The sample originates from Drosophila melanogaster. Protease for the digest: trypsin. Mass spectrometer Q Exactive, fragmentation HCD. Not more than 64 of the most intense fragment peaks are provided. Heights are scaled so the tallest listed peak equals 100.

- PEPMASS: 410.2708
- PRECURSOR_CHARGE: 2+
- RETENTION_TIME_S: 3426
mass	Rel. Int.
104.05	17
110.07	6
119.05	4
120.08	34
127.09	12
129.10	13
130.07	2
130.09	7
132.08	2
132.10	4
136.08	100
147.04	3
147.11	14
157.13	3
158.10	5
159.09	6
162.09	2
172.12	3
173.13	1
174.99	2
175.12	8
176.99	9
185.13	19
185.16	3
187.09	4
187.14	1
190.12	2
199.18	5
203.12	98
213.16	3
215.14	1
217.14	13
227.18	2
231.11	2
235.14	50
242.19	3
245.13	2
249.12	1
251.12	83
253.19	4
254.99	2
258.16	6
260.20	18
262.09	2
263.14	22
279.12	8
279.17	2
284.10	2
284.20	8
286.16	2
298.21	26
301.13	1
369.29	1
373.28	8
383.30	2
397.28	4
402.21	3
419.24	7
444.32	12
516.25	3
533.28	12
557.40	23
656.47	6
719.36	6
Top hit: YVLALLK
Confidence in the match: more likely than not, 65%
Runners-up: YVIALLK, less likely, 30%
Ions assigned for the leading candidate:
- y1, 147.11
- y2, 260.20
- y3, 373.28
- y4, 444.32
- y5, 557.40
- y6, 656.47
- b2, 263.14
- y1-H2O, 129.10
- y1-NH3, 130.09
- y2-H2O, 242.19
- b2-H2O, 245.13
- a2, 235.14
- int VLA, 284.20
- int LAL, 298.21
- int VLAL, 397.28
- imm. Y, 136.08